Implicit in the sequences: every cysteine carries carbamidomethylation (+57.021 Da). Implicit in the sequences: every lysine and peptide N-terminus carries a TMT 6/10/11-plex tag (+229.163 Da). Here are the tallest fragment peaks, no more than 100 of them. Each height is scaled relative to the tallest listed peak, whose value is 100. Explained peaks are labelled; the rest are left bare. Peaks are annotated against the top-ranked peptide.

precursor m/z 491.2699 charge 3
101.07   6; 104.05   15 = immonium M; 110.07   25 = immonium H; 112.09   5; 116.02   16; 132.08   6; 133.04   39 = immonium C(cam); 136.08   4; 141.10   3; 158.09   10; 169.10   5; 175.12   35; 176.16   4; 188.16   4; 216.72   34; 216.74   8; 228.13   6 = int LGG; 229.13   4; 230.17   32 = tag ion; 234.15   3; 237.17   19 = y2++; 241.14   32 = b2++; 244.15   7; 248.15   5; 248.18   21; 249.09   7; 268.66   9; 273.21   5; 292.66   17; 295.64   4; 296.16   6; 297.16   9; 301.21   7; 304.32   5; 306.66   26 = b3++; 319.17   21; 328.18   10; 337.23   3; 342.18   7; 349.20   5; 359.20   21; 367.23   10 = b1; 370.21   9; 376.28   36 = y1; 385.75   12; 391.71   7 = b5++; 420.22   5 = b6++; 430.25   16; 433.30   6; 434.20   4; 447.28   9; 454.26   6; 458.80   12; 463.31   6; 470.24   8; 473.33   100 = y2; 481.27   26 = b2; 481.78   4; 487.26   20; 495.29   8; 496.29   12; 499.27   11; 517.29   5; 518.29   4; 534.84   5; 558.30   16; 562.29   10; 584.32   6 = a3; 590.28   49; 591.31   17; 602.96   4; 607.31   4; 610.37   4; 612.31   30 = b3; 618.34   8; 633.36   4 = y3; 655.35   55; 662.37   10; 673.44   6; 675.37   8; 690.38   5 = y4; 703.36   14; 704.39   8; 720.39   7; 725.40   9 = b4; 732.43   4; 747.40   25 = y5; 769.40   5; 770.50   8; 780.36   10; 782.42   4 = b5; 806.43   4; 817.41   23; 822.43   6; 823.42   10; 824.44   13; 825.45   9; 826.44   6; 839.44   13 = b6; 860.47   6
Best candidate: HNMLGGCPK
Posterior probability: 0.99
Modifications: only the fixed ones; Chemical formula: C57[13C]8H108N16[15N]2O16S2; Error: +2.5 ppm; Intensity explained: 37%; From protein: Glutathione S-transferase class-mu 26 kDa isozyme (P08515); Residues: 79-87; Organism: Schistosoma japonicum

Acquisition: The sample was taken from Rattus norvegicus. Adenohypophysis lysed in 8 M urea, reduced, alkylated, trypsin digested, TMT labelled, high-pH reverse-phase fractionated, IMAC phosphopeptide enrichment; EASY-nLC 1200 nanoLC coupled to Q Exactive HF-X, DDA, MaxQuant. Proteolysis was carried out with trypsin. The method of fragmentation was HCD.